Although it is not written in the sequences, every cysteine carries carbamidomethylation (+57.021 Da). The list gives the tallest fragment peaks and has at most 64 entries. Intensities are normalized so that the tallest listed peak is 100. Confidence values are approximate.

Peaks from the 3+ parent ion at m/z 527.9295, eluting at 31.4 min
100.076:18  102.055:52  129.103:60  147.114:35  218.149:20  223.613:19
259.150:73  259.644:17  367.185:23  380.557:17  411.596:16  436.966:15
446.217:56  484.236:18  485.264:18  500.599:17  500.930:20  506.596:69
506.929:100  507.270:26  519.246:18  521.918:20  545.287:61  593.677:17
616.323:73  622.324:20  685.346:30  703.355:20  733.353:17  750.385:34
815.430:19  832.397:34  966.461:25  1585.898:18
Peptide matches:
1. RAM(ox)AVASEQEM(ox)KAK (confidence 0.99)
Precursor mass error: +1.0 ppm; Share of listed intensity explained: 74%; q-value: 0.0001; Measured neutral mass: 1580.767 Da; Residues whose order the peaks leave open: R1-A4, E10-K12
Fragment ions: imm(E) 102.055; y1-H2O 129.103; y1 147.114; y2 218.149; b4²⁺ 223.613; y6-NH3²⁺ 367.185; b4 446.217; precursor-CH4SO³⁺ 506.596; precursor-CH4SO³⁺+i 506.929; y9²⁺ 519.246; precursor-H2O³⁺ 521.918; b5 545.287; b6 616.323; y5 622.324; b7-H2O 685.346; b7 703.355; y6-NH3 733.353; y6 750.385; y7-CH4SO 815.430; b8 832.397; y8 966.461

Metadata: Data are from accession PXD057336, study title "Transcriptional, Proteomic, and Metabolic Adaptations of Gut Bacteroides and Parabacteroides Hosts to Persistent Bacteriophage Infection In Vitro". Digested with trypsin. Spectra from Orbitrap Exploris 480, fragmentation method HCD.